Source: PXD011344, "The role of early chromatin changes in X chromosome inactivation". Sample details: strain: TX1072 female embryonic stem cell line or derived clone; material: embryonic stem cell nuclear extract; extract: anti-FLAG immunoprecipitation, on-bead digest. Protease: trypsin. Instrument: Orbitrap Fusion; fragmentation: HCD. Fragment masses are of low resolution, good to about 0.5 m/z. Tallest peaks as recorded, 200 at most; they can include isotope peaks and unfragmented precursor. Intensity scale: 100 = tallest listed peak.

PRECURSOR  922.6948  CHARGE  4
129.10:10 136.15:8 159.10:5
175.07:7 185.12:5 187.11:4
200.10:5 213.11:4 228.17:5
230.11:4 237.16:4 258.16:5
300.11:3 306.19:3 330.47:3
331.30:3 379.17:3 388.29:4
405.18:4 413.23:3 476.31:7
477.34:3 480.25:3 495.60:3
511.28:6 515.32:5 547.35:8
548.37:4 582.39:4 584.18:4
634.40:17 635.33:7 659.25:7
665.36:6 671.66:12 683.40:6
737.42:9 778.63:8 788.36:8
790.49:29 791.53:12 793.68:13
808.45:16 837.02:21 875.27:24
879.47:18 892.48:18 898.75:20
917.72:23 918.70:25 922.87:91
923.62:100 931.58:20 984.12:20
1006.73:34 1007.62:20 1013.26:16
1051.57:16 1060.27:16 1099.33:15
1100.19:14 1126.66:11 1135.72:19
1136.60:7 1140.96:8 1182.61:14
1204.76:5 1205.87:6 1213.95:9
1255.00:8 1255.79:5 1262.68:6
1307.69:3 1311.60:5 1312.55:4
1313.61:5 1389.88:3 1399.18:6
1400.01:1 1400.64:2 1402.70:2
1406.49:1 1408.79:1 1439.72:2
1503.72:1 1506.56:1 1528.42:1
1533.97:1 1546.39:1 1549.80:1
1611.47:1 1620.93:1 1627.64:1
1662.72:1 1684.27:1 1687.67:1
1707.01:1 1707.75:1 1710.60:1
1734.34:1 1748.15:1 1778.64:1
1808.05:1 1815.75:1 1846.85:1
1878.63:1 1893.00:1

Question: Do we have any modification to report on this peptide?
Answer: No, none to report.

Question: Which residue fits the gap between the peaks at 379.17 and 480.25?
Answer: Gap of 101.08 observed, consistent with residue mass 101.05 for threonine (T).

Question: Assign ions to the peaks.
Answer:
175.07,y_1
405.18,y_3
476.31,y_4
547.35,y_5
634.40,y_6
790.49,y_8
875.27,y_18 2+
931.58,y_19 2+
1013.26,y_20 2+
1099.33,y_22 2+
1213.95,y_25 2+
379.17,b_3
480.25,b_4
665.36,b_6
892.48,b_8
1262.68,b_12
1400.64,b_28 2+
388.29,y_3-NH3
1204.76,y_25-H2O 2+
1389.88,y_29-H2O 2+
1402.70,b_14-H2O
237.16,a_2
136.15,Imm-Y
635.33,y_6 iso1
791.53,y_8 iso1

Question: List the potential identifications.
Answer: TYNTNAQVPDSAGTATAYLCGVKANEGTVGVSAATER
Match confidence: very high

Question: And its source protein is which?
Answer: Alkaline phosphatase, tissue-nonspecific isozyme (Alpl, P09242), residues 100 to 136 (other genes whose proteins hold it: 1).